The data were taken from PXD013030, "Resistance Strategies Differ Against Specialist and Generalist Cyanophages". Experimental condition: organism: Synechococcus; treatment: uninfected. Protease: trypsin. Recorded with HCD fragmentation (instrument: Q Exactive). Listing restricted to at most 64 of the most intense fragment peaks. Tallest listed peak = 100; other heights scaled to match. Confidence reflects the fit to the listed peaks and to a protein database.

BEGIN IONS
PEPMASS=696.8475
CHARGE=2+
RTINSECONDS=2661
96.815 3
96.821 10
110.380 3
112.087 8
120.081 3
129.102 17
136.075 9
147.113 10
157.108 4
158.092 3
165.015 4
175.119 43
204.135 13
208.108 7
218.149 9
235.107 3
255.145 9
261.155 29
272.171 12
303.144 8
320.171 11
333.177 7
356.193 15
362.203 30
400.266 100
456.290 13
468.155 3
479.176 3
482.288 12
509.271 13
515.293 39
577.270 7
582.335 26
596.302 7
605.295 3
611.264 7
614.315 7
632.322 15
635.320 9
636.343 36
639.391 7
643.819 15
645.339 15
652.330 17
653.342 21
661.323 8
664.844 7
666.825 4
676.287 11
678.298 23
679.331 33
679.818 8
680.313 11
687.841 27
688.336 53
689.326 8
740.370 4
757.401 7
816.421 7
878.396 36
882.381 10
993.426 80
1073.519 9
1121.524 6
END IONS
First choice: YRQESVDDKPR
Confidence in the match: almost certain, 99%
Close rivals: -
Mods: none
Formula: C58H93N19O21
Bonds covered: 6 of 10
Neutral mass: 1391.680 Da
Residues whose order the peaks leave open: Y1-R2, Q3-E4, S5-D7
Labelled peaks: 112.087: Imm-R-NH3 | 136.075: Imm-Y | 157.108: y1-H2O | 158.092: y1-NH3 | 175.119: y1 | 255.145: y2-NH3 | 272.171: y2 | 303.144: b2-NH3 | 320.171: b2 | 356.193: y6-H2O²⁺ | 400.266: y3 | 515.293: y4 | 577.270: b4 | 687.841: parent-H2O²⁺ | 688.336: parent-NH3²⁺ | 816.421: y7 | 878.396: b7 | 993.426: b8 | 1073.519: y9 | 1121.524: b9